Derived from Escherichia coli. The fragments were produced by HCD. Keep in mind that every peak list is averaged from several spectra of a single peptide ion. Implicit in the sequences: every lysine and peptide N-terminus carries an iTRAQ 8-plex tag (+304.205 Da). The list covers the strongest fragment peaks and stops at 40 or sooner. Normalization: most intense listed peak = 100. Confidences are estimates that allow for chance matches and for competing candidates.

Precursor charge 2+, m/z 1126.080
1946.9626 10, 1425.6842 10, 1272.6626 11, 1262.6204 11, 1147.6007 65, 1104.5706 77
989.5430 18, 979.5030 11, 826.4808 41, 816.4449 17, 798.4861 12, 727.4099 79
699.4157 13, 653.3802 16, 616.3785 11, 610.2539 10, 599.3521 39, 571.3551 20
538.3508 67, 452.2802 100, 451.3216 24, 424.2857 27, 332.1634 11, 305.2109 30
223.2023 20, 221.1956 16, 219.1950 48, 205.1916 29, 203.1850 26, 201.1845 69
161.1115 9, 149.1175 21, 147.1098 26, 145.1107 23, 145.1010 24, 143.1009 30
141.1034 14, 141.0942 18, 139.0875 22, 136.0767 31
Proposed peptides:
* FFQVYDPAYYDSK, probability 99%
PTMs: only the fixed ones
Formula: C94[13C]14H151N21[15N]2O29
Calculated mass: 2250.1458 Da
Intensity explained: 64%
Backbone bonds with an ion: 11 of 12
From protein: NADH-quinone oxidoreductase subunit G (nuoG, P33602)
Species: Escherichia coli
Stretches of unproven order: P7-A8
Identified fragments: [(136.0767, "imm Y"), (305.2109, "tag ion"), (332.1634, "internal-PAY"), (424.2857, "a1+"), (451.3216, "y1+"), (452.2802, "b1+"), (538.3508, "y2+"), (571.3551, "a2+"), (599.3521, "b2+"), (610.2539, "internal-PAYYD"), (653.3802, "y3+"), (699.4157, "a3+"), (727.4099, "b3+"), (798.4861, "a4+"), (816.4449, "y4+"), (826.4808, "b4+"), (979.5030, "y5+"), (989.5430, "b5+"), (1104.5706, "b6+"), (1147.6007, "y7+"), (1262.6204, "y8+"), (1272.6626, "b8+"), (1425.6842, "y9+")]